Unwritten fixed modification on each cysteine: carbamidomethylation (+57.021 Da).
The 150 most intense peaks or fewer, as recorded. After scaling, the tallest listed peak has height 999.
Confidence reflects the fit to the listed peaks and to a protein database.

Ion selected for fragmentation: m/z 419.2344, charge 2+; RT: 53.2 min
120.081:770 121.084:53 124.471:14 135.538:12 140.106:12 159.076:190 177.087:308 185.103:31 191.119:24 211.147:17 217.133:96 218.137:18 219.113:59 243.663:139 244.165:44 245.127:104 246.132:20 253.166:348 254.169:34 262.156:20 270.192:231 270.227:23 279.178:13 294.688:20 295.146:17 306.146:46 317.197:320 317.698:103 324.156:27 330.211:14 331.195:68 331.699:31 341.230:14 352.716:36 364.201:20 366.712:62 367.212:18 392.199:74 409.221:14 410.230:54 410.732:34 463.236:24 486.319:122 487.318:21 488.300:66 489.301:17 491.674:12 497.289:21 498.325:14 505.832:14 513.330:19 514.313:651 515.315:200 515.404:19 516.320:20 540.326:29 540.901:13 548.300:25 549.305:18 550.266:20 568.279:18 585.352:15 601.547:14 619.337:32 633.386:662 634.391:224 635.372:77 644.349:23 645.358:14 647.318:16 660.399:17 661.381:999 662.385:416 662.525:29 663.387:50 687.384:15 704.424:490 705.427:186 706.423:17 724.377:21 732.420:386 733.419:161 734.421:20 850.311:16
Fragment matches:
177.087 y2
324.156 y3
568.279 y5
724.377 y6
270.192 b2
514.313 b4
661.381 b5
331.195 b5^2
732.420 b6
366.712 b6^2
159.076 y2-H2O
306.146 y3-H2O
550.266 y5-H2O
253.166 b2-NH3
497.289 b4-NH3
644.349 b5-NH3
486.319 a4
633.386 a5
704.424 a6
410.230 p-H2O^2
191.119 int. FA-CO
217.133 int. PF-CO
219.113 int. FA
245.127 int. PF
295.146 int. FF
392.199 int. PFF
463.236 int. PFFA
548.300 int. RPFF
120.081 Imm-F
121.084 Imm-F isotope
218.137 int. PF-CO isotope
246.132 int. PF isotope
254.169 b2-NH3 isotope
331.699 b5^2 isotope
367.212 b6^2 isotope
410.732 p-H2O^2 isotope
487.318 a4 isotope
515.315 b4 isotope
516.320 b4 2nd isotope
549.305 int. RPFF isotope
634.391 a5 isotope
645.358 b5-NH3 isotope
662.385 b5 isotope
663.387 b5 2nd isotope
705.427 a6 isotope
733.419 b6 isotope
734.421 b6 2nd isotope
Sequence: IRPFFAS (prob. 95%)
Mods: none
Chemical formula: C41H60N10O9
Matched intensity: 85%
From protein: Fibrinogen beta chain (fgb, A0A8C4DSN1)
Residues: 486-492
Measured neutral mass: 836.454 Da
Peptide ends: one end was not made by the enzyme
Order not shown by the fragments: P3-F4

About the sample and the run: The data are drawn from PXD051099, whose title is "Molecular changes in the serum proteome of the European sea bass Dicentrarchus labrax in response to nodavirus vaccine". Species sampled: Dicentrarchus labrax. Sample details: material: blood serum. Proteins were digested with trypsin. Source instrument: Orbitrap Exploris 480.